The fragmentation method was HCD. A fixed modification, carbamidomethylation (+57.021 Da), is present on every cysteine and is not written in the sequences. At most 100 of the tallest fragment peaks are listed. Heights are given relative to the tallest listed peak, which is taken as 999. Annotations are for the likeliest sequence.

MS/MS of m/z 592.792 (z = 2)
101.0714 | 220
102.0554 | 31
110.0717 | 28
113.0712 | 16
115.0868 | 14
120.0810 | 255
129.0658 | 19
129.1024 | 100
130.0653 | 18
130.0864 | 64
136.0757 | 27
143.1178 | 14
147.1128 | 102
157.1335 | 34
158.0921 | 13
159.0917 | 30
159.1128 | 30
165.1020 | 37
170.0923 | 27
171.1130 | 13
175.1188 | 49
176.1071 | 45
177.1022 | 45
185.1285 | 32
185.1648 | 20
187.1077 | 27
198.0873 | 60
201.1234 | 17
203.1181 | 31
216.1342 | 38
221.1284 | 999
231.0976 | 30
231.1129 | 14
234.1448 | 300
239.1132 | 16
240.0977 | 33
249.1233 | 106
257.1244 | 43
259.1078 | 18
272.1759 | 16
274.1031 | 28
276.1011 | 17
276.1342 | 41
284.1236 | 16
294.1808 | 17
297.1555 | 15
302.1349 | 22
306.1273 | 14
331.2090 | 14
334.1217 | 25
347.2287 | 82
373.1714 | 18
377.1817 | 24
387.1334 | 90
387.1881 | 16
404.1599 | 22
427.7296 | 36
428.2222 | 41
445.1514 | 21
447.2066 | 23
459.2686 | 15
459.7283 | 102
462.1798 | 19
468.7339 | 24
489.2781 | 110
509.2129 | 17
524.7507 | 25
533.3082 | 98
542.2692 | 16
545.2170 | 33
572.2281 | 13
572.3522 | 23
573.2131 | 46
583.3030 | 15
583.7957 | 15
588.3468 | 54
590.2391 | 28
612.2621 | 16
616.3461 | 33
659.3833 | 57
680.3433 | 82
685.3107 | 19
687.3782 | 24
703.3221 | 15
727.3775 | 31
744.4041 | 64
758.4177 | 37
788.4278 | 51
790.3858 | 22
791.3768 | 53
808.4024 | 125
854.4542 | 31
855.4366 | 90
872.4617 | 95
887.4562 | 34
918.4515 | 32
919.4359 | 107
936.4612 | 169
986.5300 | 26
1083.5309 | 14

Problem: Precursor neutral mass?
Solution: It is 1183.569 Da, since (m/z − 1.00728) × 2 gives that value.

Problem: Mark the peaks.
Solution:
147.1128  y1
234.1448  y2
347.2287  y3
533.3082  y4
680.3433  y5
808.4024  y6
936.4612  y7
468.7339  y7^2
1083.5309  y8
542.2692  y8^2
249.1233  b2
377.1817  b3
129.1024  y1-H2O
130.0864  y1-NH3
216.1342  y2-H2O
616.3461  y5-CH4SO
744.4041  y6-CH4SO
790.3858  y6-H2O
791.3768  y6-NH3
872.4617  y7-CH4SO
918.4515  y7-H2O
919.4359  y7-NH3
459.7283  y7-H2O^2
231.1129  b2-H2O
221.1284  a2
201.1234  internal-IS
257.1244  internal-QQ
276.1011  internal-QM(+15.99)
276.1342  internal-FQ
306.1273  internal-M(+15.99)W-CO
334.1217  internal-M(+15.99)W
404.1599  internal-QQM(+15.99)
447.2066  internal-M(+15.99)WI
462.1798  internal-QM(+15.99)W
590.2391  internal-QQM(+15.99)W
101.0714  Q immonium
120.0810  F immonium
159.0917  W immonium

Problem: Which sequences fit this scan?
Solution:
- TFQQM(+15.99)WISK, very strong, 99%

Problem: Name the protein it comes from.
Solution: Actin, cytoplasmic 2 (ACTG1, P63261), residues 351 to 359; it is shared, with other genes numbering 12.

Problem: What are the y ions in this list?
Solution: y1, y2, y3, y4, y5, y6, y7 and y8.

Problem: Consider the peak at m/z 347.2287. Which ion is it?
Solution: That peak, m/z 347.2287, is y3: the last 3 residues (ISK), charge 1+.

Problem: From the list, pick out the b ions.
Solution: b2 and b3.